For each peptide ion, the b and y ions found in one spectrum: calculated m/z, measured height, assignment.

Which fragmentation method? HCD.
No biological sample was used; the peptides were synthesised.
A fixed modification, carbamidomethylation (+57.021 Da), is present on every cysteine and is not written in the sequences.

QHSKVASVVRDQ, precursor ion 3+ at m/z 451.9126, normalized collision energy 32
147.0764	7	y1+
262.1034	4	y2+
266.1248	4	b2+
308.6743	3	y5++
353.1568	5	b3+
418.2045	20	y3+
481.2518	1	b4+
517.2729	100	y4+
544.8066	3	y10++
580.3202	1	b5+
604.3307	6	b11++
613.3360	2	y11++
616.3413	41	y5+
703.3734	84	y6+
774.4105	49	y7+
873.4789	11	y8+
1001.5738	2	y9+

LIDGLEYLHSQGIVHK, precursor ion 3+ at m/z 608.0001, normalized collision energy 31
147.1128	7	y1+
227.1754	21	b2+
284.1717	14	y2+
342.2024	4	b3+
383.2401	5	y3+
399.2238	3	b4+
453.2512	5	y8++
509.7932	3	y9++
553.3456	3	y5+
591.3250	9	y10++
655.8462	12	y11++
681.4042	1	y6+
712.3882	4	y12++
740.8990	24	y13++
768.4363	12	y7+
798.4125	100	y14++
804.4138	2	b7+
854.9545	15	y15++
905.4952	12	y8+
1018.5792	6	y9+
1181.6426	3	y10+

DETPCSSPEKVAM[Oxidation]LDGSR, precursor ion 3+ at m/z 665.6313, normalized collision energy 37
175.1190	16	y1+
245.0768	100	b2+
262.1510	2	y2+
319.1725	83	y3+
346.1245	15	b3+
347.6631	2	y6++
434.1994	22	y4+
496.7633	11	y9++
547.2834	25	y5+
561.2846	4	y10++
609.8110	30	y11++
653.3270	13	y12++
694.3188	18	y6+
696.8430	15	y13++
765.3560	42	y7+
776.8583	24	y14++
825.3847	18	y15++
864.4244	24	y8+
875.9086	3	y16++
992.5193	9	y9+
1121.5619	5	y10+
1218.6147	17	y11+
1305.6467	3	y12+
1392.6787	5	y13+

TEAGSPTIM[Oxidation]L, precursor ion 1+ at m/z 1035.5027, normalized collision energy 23
279.1373	2	y2+
392.2214	4	y3+
446.1881	3	b5+
590.3218	100	y5+
644.2886	10	b7+
677.3538	9	y6+
734.3753	8	y7+
757.3727	46	b8+
805.4124	22	y8+
904.4081	18	b9+

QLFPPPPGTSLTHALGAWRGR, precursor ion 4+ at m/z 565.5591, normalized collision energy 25
175.1190	5	y1+
242.1499	20	b2+
389.2183	19	b3+
408.2354	3	y7++
486.2711	5	b4+
512.2834	4	y9++
527.2866	4	y15+++
559.6375	35	y16+++
562.8073	5	y10++
583.3239	7	b5+
591.9884	45	y17+++
619.3492	5	y11++
624.3394	100	y18+++
662.8653	4	y12++
673.3621	14	y19+++
676.6987	23	b19+++
713.3891	4	y13++
741.8998	11	y14++
790.4262	21	y15++
838.9526	11	y16++
887.4790	15	y17++

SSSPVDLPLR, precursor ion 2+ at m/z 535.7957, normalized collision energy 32
175.0713	7	b2+
175.1190	6	y1+
262.1034	1	b3+
288.2030	1	y2+
356.7213	1	y6++
359.1561	1	b4+
385.2558	34	y3+
405.2476	100	y7++
448.7636	19	y8++
458.2245	1	b5+
498.3398	44	y4+
573.2515	1	b6+
613.3668	82	y5+
686.3356	1	b7+
712.4352	33	y6+
809.4880	59	y7+
896.5200	14	y8+
983.5520	1	y9+

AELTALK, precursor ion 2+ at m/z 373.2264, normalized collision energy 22
147.1128	5	y1+
201.0870	50	b2+
216.6445	1	y4++
260.1969	6	y2+
273.1865	2	y5++
314.1711	2	b3+
331.2340	7	y3+
337.7078	1	y6++
415.2187	1	b4+
432.2816	24	y4+
486.2558	1	b5+
545.3657	100	y5+
599.3399	1	b6+
674.4083	18	y6+

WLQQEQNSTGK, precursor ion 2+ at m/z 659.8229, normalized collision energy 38
147.1128	30	y1+
204.1343	100	y2+
300.1707	70	b2+
305.1819	75	y3+
392.2140	86	y4+
428.2292	25	b3+
506.2569	98	y5+
556.2878	2	b4+
634.3155	55	y6+
685.3304	2	b5+
763.3581	80	y7+
891.4166	55	y8+
1019.4752	39	y9+
1115.5116	7	b9+
1132.5593	32	y10+

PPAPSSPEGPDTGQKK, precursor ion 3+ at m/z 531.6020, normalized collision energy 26
147.1128	9	y1+
195.1128	2	b2+
266.1499	8	b3+
275.2078	2	y2+
281.1714	23	y5++
387.2112	65	y7++
415.7220	100	y8++
450.2347	8	b5+
460.2878	13	y4+
528.7697	37	y10++
537.2667	66	b6+
561.3355	19	y5+
572.2856	2	y11++
664.3281	42	y13++
676.3624	15	y6+
699.8466	32	y14++
748.3730	54	y15++
763.3621	51	b8+
773.4152	33	y7+
820.3835	28	b9+
830.4366	41	y8+
959.4792	8	y9+
1032.4633	10	b11+

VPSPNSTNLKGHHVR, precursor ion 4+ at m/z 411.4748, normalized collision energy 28
175.1190	11	y1+
197.1284	8	b2+
206.1268	10	y3++
274.1874	5	y2+
274.6562	2	y4++
303.1670	3	y5++
367.2144	4	y6++
383.5476	5	y10+++
421.5619	5	y11+++
423.7565	5	y7++
453.9128	100	y12+++
457.2372	4	b13+++
480.7780	15	y8++
482.9235	29	y13+++
515.2745	18	y14+++
531.3018	6	y9++
548.2933	6	b11++
548.3052	6	y4+
574.8178	18	y10++
582.2882	4	b6+
605.3267	16	y5+
631.8392	29	y11++
680.3657	47	y12++
723.8817	10	y13++
733.4216	5	y6+

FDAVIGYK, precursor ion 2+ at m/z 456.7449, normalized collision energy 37
147.1128	48	y1+
263.1026	72	b2+
310.1761	46	y2+
334.1397	22	b3+
367.1976	100	y3+
433.2082	1	b4+
480.2816	73	y4+
579.3501	16	y5+
650.3872	34	y6+
765.4141	27	y7+

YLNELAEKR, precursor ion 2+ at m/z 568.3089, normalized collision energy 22
175.1190	15	y1+
277.1547	40	b2+
303.2139	55	y2+
391.1976	15	b3+
430.2352	84	y7++
432.2565	12	y3+
486.7773	31	y8++
503.2936	34	y4+
520.2402	24	b4+
616.3777	40	y5+
633.3243	14	b5+
704.3614	3	b6+
745.4203	25	y6+
833.4039	23	b7+
859.4632	100	y7+
961.4989	2	b8+
972.5472	2	y8+

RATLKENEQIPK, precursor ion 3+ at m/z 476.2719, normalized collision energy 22
147.1128	10	y1+
228.1455	1	b2+
244.1656	96	y2+
285.6897	4	b5++
329.1932	4	b3+
350.2110	21	b6++
357.2496	6	y3+
364.7005	2	y6++
407.2325	6	b7++
429.2218	8	y7++
442.2773	31	b4+
471.7538	12	b8++
485.3082	9	y4+
493.2693	7	y8++
535.7831	23	b9++
549.8113	1	y9++
570.3722	18	b5+
592.3251	100	b10++
600.3351	2	y10++
635.8537	3	y11++
640.8515	13	b11++
699.4148	3	b6+
728.3937	11	y6+
857.4363	8	y7+

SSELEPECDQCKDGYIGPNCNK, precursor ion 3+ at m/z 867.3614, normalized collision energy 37
147.1128	8	y1+
175.0713	22	b2+
261.1557	13	y2+
304.1139	56	b3+
417.1980	16	b4+
421.1864	19	y3+
535.2293	8	y4+
546.2406	3	b5+
632.2820	30	y5+
633.3008	9	y11++
689.3035	100	y6+
802.3876	26	y7+
965.4509	4	y8+
979.3955	5	y16++
1022.4724	19	y9+
1027.9219	13	y17++
1137.4994	14	y10+
1265.5942	7	y11+
1425.6250	5	y12+